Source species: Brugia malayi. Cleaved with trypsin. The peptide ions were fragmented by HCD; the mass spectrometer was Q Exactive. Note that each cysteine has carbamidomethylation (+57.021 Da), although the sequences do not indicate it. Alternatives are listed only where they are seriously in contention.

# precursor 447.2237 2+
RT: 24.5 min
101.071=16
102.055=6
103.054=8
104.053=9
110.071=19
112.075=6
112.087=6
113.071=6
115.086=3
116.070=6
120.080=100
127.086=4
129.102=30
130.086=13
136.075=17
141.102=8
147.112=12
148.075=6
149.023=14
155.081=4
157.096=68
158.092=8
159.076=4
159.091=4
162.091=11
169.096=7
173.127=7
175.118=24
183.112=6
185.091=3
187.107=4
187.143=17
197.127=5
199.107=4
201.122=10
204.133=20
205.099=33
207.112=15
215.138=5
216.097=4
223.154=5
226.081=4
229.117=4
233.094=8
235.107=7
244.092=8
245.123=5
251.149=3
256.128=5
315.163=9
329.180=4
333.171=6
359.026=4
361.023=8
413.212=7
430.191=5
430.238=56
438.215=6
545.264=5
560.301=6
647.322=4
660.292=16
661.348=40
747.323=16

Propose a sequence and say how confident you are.
TMTINEGK
Estimated confidence: 99%

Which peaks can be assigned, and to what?
Imm-E (102.06); Imm-M (104.05); y1-H2O (129.10); y1-NH3 (130.09); y1 (147.11); y2-NH3 (187.11); y2 (204.13); a2 (205.10); b2 (233.09); y3-H2O (315.16); TIN internal (329.18); y3 (333.17); y4-NH3 (430.19); precursor-H2O++ (438.22); y5 (560.30); y6 (661.35); b7 (747.32)

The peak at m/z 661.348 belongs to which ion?
The ion at m/z 661.348 is y6, corresponding to the last 6 residues (TINEGK), charge 1+.

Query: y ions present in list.
y1, y2, y3, y5 and y6.